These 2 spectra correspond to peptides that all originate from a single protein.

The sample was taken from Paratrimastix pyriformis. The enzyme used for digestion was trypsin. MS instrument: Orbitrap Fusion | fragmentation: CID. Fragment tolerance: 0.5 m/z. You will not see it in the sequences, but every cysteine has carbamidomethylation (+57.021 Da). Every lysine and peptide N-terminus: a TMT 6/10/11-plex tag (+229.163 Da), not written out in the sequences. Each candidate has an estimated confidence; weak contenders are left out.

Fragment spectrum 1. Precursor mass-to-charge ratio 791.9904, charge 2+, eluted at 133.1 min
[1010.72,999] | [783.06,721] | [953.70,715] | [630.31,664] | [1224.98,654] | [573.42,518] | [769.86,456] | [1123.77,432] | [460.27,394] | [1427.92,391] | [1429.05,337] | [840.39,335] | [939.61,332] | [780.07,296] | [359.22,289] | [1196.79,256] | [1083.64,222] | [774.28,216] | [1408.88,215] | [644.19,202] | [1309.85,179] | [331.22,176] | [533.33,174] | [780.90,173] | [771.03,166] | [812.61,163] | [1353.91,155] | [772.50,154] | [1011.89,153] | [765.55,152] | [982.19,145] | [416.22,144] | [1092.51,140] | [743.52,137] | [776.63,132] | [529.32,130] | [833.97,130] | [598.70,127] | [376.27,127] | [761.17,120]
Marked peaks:
y7	743.52
y9	953.70
y10	1010.72
y11	1123.77
y12	1224.98
b1	359.22
b2	460.27
b3	573.42
b4	630.31
b6	840.39
b7	939.61
b9	1083.64
b10	1196.79
b11	1309.85
b12	1408.88
a1	331.22
p-H2O^2+	783.06
y10 13C	1011.89
Likeliest peptide: ETLGPLVSGILVR
Confidence: 99%
Close rivals: none

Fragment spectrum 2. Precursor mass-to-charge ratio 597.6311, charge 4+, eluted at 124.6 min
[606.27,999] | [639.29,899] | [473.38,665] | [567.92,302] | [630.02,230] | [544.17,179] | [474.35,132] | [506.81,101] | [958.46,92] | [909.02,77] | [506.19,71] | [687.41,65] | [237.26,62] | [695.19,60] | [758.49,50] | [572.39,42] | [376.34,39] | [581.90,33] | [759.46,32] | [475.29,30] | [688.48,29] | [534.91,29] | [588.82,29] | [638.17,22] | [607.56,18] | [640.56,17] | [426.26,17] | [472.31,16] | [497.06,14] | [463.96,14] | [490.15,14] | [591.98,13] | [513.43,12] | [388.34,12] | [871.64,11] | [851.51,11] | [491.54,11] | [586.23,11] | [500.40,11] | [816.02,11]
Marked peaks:
y1	376.34
y2	473.38
y2^2+	237.26
y3	572.39
y4	687.41
y5	758.49
b6^2+	581.90
b8^2+	695.19
b9^3+	506.81
b10^3+	544.17
b11^3+	567.92
b12^3+	606.27
b13^2+	958.46
b13^3+	639.29
y2 13C	474.35
y4 13C	688.48
Likeliest peptide: KVPLEHLLQLADVPK
Confidence: 99%
Close rivals: none

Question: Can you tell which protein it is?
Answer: Myotubularin-related protein 2 (PAPYR_3456, A0ABQ8UMM0).